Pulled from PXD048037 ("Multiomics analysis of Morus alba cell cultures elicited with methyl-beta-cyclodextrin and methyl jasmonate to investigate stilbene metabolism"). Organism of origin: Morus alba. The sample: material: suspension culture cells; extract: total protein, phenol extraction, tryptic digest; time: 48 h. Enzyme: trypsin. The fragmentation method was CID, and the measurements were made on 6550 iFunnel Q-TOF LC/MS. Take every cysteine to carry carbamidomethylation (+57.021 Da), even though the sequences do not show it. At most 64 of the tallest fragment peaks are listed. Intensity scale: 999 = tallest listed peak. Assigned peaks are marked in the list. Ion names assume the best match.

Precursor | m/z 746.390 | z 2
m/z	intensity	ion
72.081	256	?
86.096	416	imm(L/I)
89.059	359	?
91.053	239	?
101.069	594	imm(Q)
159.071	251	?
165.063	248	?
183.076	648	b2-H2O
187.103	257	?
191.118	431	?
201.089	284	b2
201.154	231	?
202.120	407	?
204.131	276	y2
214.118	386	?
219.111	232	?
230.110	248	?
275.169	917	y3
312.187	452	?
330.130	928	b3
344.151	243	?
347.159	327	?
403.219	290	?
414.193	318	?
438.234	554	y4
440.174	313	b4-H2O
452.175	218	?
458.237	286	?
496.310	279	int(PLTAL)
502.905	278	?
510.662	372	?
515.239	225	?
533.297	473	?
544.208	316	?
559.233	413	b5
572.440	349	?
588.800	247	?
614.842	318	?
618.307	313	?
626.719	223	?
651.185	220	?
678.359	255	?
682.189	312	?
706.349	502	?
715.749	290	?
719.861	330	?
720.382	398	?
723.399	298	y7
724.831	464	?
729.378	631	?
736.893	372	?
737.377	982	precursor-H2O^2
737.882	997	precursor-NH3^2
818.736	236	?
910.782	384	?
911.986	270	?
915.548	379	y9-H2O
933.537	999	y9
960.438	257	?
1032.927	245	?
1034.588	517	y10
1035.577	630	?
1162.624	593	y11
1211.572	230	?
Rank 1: [Formyl]-TAEQTPLTALYAGK
Confidence: moderate
Could also be: T[Formyl]AEQTPLTALYAGK - very weak
Localization is not certain.
Protein: aldehyde dehydrogenase (NAD(+)) (L484_014994, W9RMT5)
Measured neutral mass: 1490.765 Da